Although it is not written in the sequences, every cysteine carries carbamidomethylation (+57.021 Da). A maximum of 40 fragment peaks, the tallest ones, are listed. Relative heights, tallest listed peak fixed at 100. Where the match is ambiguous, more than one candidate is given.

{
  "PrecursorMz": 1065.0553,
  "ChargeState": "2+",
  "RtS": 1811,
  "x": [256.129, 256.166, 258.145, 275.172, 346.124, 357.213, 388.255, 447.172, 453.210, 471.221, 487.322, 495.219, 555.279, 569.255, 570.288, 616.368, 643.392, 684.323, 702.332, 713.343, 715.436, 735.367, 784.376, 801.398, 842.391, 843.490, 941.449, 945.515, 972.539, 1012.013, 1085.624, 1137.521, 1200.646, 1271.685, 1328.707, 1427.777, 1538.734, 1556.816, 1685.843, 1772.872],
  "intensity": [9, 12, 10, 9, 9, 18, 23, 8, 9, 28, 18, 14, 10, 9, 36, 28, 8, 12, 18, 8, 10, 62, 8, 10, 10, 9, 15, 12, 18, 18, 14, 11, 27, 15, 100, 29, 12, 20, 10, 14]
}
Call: AALTSEEVGADLEQVEVLQK
Conf.: 99%
Formula: C91H153N23O35; Explained intensity: 63%; Bonds covered: 16 of 19; Measured neutral mass: 2128.096 Da
Interpreted peaks: y12+ at 1328.707, y13+ at 1427.777, y5+ at 616.368, y10+ at 1200.646, y3+ at 388.255, y14+ at 1556.816, b7+ at 702.332, y4+ at 487.322, b4+ at 357.213, y8+ at 972.539, y11+ at 1271.685, y9+ at 1085.624, y16+ at 1772.872, b3+ at 256.166, b7-H2O+ at 684.323, y15+ at 1685.843, y6+ at 715.436, b8+ at 801.398, b6-H2O+ at 555.279, y2-NH3+ at 258.145, y2+ at 275.172, internal SEE at 346.124, y7+ at 843.490, internal TSEE at 447.172

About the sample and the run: The sample derives from Homo sapiens. Experimental condition: run type: fraction series; strain: Hep3B; material: cells; health: hepatocellular carcinoma; method: Q Exactive, data-dependent LC-MS/MS; fraction: fraction 22. Fragmentation type: HCD.